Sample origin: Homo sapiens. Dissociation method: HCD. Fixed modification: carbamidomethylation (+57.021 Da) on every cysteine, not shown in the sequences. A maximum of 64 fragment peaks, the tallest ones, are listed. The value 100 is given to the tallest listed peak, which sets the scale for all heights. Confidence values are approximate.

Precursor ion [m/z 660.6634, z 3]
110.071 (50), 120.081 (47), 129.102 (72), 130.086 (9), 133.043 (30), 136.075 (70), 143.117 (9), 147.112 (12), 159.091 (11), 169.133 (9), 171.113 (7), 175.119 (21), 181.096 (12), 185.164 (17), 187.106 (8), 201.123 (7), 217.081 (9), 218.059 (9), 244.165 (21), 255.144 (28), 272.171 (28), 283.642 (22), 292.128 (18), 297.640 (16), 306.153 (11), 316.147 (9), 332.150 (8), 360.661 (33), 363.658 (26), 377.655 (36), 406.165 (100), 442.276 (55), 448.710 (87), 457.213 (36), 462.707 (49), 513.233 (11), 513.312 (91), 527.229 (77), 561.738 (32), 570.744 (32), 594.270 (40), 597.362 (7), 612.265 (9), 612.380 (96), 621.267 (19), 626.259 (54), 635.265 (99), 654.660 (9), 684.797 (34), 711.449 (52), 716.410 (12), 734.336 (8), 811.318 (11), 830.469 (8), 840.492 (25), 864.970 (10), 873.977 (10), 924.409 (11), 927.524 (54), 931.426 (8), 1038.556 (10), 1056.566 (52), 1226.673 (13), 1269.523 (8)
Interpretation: RGQDHCGIESEVVAGIPR (almost certain)
Formula: C81H134N28O28S
Error: +2.1 ppm
Cleavages seen: 13 of 17
Source protein: Cathepsin B (CTSB, P07858)
Species: Homo sapiens
Neutral mass: 1978.968 Da
Matched peaks:
- 406.165: b7(2+)
- 635.265: b11(2+)
- 612.380: y6
- 513.312: y5
- 527.229: b9(2+)
- 442.276: y4
- 927.524: y9
- 626.259: b11-H2O(2+)
- 1056.566: y10
- 711.449: y7
- 110.071: immonium H
- 462.707: b8(2+)
- 594.270: b5
- 377.655: b6(2+)
- 457.213: b4
- 684.797: b12(2+)
- 570.744: b10(2+)
- 561.738: b10-H2O(2+)
- 133.043: immonium C(cam)
- 272.171: y2
- 255.144: y2-NH3
- 840.492: y8
- 175.119: y1
- 297.640: b5(2+)
- 1226.673: y12
- 811.318: b7
- 924.409: b8
- 1038.556: y10-H2O
- 218.059: internal-CG
- 217.081: internal-ES
- 143.117: internal-GI-CO
- 654.660: p-H2O(3+)
- 316.147: internal-SEV
- 1269.523: b11
- 734.336: b13(2+)
- 171.113: internal-GI